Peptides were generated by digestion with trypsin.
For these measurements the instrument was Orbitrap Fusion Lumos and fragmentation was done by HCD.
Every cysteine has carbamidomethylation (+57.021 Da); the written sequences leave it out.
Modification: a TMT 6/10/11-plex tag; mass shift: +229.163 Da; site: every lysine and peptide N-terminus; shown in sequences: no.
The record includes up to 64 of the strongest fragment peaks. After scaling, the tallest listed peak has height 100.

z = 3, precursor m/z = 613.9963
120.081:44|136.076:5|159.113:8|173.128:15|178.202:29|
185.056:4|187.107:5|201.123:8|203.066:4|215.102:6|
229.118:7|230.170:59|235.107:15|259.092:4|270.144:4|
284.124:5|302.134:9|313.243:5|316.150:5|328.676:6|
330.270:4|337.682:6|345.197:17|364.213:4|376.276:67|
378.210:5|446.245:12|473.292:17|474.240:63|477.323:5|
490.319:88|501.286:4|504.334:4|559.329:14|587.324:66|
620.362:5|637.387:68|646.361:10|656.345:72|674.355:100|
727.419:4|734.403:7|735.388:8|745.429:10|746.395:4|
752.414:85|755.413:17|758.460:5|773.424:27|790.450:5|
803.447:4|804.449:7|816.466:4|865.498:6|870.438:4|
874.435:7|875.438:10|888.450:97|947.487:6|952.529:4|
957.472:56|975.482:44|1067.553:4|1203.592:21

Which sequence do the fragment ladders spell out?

The uncharged mass of the precursor at m/z 613.9963 (3+) is 1838.967 Da.

We read the y series from the C-terminus, starting from water plus a proton (19.018):
y1 376.276: +357.258 = K(+229.16)
y2 490.319: +114.043 = N
y3 637.387: +147.068 = F
y4 752.414: +115.027 = D
y5 865.498: +113.084 = L/I
y6 952.529: +87.031 = S
y7 1067.553: +115.024 = D
Delta mass, final y ion to intact peptide (MH+): 772.42 = an unassigned stretch

Start at 1.007 (a proton) and follow the b series from the N-terminus:
b1 345.197: +344.190 = D with the terminal +229.16
b2 474.240: +129.043 = E
b3 587.324: +113.084 = L/I
b4 674.355: +87.031 = S
b5 773.424: +99.069 = V
b6 888.450: +115.026 = D
b7 975.482: +87.032 = S
b9 1203.592: +228.110 = a gap that fits D + L/I, or E + V, or M + P (order open)
What is left from the last b ion to MH+ less water: 618.37 = an unassigned stretch

The peptide in the match is DEISVDSLDFNK, at 1838.967 Da by calculation. Note that the steps do not separate L from I.

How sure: confident, 99%
Peak identities:
| m/z | ion |
|---|---|
| 674.355 | b4+ |
| 888.450 | b6+ |
| 490.319 | y2+ |
| 752.414 | y4+ |
| 656.345 | b4-H2O+ |
| 637.387 | y3+ |
| 376.276 | y1+ |
| 587.324 | b3+ |
| 474.240 | b2+ |
| 230.170 | tag ion |
| 957.472 | b7-H2O+ |
| 120.081 | F immonium |
| 975.482 | b7+ |
| 773.424 | b5+ |
| 1203.592 | b9+ |
| 345.197 | b1+ |
| 473.292 | y2-NH3+ |
| 755.413 | b5-H2O+ |
| 173.128 | internal IS-CO |
| 559.329 | a3+ |
| 446.245 | a2+ |
| 646.361 | a4+ |
| 745.429 | a5+ |
| 302.134 | internal SVD |
| 735.388 | y4-NH3+ |
| 201.123 | internal IS |
| 159.113 | internal SV-CO |
| 734.403 | y4-H2O+ |
| 229.118 | internal LD |
| 947.487 | a7+ |
| 215.102 | internal VD |
| 865.498 | y5+ |
| 187.107 | internal SV |
| 316.150 | internal DSL |
| 284.124 | internal SVD-H2O |
| 620.362 | y3-NH3+ |
| 203.066 | internal DS |
| 952.529 | y6+ |
| 1067.553 | y7+ |
| 185.056 | internal DS-H2O |
| 870.438 | b6-H2O+ |